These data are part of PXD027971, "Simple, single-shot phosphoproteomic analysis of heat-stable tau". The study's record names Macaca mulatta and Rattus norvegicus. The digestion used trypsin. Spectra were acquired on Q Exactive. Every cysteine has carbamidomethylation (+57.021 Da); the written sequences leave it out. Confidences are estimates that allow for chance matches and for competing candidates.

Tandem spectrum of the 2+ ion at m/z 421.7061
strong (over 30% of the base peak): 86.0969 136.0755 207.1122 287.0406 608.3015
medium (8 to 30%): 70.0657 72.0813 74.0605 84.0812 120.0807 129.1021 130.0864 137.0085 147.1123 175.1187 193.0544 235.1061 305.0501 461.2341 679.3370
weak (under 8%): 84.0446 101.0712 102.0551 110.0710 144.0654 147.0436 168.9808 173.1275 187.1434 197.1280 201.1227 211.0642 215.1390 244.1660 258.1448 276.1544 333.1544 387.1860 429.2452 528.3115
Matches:
1. YAFGQEK: 99%
Modified residues: none
Theoretical neutral mass: 841.3970 Da
Bond coverage: 5 of 6
Measured neutral mass: 841.398 Da
Order taken from the database: G4-Q5
Peak assignments: y1 +K at 147.1123 | y2 +E at 276.1544 | y4 +GQ at 461.2341 | y5 +F at 608.3015 | y6 +A at 679.3370 | b2 +YA at 235.1061 | y1-H2O at 129.1021 | y1-NH3 at 130.0864 | y2-H2O at 258.1448 | y3-NH3 at 387.1860 | a2 at 207.1122 | internal FGQ at 333.1544 | imm E-H2O at 84.0446 | imm K-NH3 at 84.0812 | imm Q at 101.0712 | imm E at 102.0551 | imm F at 120.0807 | imm Y at 136.0755